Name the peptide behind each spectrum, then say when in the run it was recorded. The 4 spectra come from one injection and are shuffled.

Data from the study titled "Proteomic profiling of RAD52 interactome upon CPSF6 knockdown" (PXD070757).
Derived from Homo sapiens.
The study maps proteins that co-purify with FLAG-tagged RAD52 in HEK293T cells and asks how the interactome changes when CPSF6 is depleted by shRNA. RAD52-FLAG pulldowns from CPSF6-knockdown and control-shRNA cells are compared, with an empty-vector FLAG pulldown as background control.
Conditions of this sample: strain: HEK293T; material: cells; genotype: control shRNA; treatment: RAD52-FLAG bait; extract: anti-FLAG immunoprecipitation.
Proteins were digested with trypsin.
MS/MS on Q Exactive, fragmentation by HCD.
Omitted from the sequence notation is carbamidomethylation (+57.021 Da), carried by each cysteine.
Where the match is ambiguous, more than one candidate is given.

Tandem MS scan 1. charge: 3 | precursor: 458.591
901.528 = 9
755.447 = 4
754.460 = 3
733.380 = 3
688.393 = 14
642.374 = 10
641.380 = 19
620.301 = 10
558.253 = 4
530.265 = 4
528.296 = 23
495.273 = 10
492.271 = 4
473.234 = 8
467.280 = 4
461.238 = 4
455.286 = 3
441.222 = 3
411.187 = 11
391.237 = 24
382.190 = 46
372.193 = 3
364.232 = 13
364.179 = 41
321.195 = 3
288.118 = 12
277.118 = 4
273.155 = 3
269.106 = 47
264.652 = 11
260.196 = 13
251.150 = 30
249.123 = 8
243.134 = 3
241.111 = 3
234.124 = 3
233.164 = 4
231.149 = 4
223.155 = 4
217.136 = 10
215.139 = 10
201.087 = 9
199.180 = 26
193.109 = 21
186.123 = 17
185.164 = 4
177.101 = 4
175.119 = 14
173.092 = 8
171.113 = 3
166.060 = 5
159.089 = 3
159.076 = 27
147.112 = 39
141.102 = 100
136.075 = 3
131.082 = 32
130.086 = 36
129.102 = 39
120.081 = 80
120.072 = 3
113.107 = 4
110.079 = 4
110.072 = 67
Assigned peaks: 120.081 immonium F, 129.102 y1-H2O+, 130.086 y1-NH3+, 147.112 y1+, 264.652 b4++, 321.195 b5++, 372.193 b3+, 528.296 b4+, 620.301 y5+, 641.380 b5+, 733.380 y6+, 754.460 b6+
Peptide: [Gln->pyro-Glu]-QLFRIIQM[Oxidation]PTK (confidence 95%)
Retention time: 50.2 min

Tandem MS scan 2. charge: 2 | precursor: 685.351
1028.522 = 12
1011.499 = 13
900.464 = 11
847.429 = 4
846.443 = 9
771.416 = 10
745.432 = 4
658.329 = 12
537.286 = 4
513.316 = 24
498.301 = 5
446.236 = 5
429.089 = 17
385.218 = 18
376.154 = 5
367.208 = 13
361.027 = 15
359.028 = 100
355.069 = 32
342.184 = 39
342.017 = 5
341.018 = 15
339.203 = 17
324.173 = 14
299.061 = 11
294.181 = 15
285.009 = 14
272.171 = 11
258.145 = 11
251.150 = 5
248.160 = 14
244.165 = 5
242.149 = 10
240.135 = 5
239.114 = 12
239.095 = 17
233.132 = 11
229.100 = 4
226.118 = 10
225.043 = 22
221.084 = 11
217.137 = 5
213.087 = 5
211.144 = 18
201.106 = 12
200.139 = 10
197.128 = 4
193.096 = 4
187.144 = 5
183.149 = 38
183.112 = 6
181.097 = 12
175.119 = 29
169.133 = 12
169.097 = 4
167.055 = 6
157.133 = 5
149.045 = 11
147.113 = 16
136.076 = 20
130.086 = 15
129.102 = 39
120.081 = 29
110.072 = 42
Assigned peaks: 110.072 immonium H, 129.102 y1-H2O+, 130.086 y1-NH3+, 147.113 y1+, 201.106 a2+, 229.100 b2+, 248.160 y2+, 324.173 b3-H2O+, 339.203 internal PLQ, 342.184 b3+, 367.208 y3-H2O+, 385.218 y3+, 498.301 y4+, 658.329 y5+, 771.416 y6+, 900.464 y7+, 1011.499 y8-NH3+, 1028.522 y8+
Peptide: MPLQELCLHTK (confidence 99%)
Retention time: 38.7 min

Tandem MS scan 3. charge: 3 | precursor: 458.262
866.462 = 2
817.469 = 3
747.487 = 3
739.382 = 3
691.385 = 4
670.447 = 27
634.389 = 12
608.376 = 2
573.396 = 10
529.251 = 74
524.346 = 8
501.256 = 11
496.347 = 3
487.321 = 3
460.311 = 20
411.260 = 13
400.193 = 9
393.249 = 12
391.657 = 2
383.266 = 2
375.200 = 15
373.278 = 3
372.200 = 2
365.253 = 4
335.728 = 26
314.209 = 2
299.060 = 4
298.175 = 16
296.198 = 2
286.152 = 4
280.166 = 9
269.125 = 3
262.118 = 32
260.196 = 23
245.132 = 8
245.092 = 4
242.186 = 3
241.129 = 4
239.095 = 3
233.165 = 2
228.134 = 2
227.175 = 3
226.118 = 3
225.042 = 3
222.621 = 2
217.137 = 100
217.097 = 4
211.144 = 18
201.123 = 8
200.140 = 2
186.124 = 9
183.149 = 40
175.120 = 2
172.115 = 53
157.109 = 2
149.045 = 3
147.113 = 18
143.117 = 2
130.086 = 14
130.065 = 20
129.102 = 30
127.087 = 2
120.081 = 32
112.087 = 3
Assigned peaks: 112.087 immonium R-NH3, 120.081 immonium F, 129.102 y1-H2O+, 130.086 y1-NH3+, 147.113 y1+, 242.186 y2-H2O+, 260.196 y2+, 269.125 b2-NH3+, 286.152 b2+, 373.278 y3+, 375.200 internal IFN, 487.321 y4+, 501.256 a4+, 529.251 b4+, 634.389 y5+, 739.382 b6+
Peptide: REWGPIFNILK (confidence 99%)
Retention time: 71.5 min

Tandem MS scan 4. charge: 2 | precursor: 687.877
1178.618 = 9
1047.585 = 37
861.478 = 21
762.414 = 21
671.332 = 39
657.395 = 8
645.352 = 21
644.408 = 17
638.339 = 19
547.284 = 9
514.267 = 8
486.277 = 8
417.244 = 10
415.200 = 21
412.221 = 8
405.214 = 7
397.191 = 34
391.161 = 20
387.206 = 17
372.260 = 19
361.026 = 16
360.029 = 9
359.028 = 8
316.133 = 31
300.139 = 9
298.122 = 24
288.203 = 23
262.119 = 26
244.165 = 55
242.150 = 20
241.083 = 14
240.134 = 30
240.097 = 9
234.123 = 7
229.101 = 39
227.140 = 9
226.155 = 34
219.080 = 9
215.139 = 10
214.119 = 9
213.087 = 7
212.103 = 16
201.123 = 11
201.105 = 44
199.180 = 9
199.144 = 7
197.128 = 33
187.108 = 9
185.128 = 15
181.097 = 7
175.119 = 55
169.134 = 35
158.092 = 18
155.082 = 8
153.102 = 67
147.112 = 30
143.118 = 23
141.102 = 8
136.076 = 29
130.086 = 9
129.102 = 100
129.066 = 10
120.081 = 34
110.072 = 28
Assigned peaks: 120.081 immonium F, 129.102 y1-H2O+, 130.086 y1-NH3+, 147.112 y1+, 169.134 a2+, 197.128 b2+, 226.155 y2-H2O+, 227.140 y2-NH3+, 244.165 y2+, 298.122 internal PMS-H2O, 316.133 internal PMS, 372.260 y3+, 387.206 a4+, 391.161 internal NFE, 397.191 b4-H2O+, 405.214 internal FEK, 415.200 b4+, 486.277 a5+, 514.267 b5+, 638.339 y11++, 762.414 y6+, 861.478 y7+, 1047.585 y9+, 1178.618 y10+
Peptide: VPMSVVNFEKPK (confidence 99%)
Retention time: 35.1 min